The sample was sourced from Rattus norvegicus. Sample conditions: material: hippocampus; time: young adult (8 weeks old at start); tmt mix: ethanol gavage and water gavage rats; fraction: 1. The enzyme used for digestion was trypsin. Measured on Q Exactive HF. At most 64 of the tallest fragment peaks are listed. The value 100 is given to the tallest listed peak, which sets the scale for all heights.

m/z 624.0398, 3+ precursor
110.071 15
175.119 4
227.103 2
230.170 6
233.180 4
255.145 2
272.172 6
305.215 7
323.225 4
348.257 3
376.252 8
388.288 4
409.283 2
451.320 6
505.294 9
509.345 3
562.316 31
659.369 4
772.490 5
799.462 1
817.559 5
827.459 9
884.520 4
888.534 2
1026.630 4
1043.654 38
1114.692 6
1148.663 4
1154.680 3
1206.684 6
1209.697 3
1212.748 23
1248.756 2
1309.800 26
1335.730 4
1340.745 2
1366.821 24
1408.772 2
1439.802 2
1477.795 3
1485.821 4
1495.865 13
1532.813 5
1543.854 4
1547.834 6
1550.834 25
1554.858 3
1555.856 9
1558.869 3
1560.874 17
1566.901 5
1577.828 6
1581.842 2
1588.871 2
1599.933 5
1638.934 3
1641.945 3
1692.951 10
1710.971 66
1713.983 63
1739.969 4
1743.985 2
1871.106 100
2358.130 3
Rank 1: (tmtpro)-AEGPPAPELK(tmtpro)PR
Match confidence: 0.99
Also possible: none in contention
Mods: a TMTpro tag on the N-terminus and a TMTpro tag on K10
Elemental formula: C72[13C]14H142N18[15N]4O23
Calculated monoisotopic mass: 1869.0969 Da
Mass error: +0.3 ppm
Bonds covered: 9 of 11
Precursor neutral mass: 1869.098 Da
Specificity: one end was not made by the enzyme
Order not fixed by the main ion series: P7-E8, L9-K10
Marked peaks: 1043.654: y6; 562.316: b3; 827.459: b6; 505.294: b2; 376.252: b1; 305.215: tag ion; 1114.692: y7; 272.172: y2; 817.559: y4; 659.369: b4; 1026.630: y6-NH3; 175.119: y1; 348.257: a1; 255.145: y2-NH3; 409.283: y4++; 799.462: a6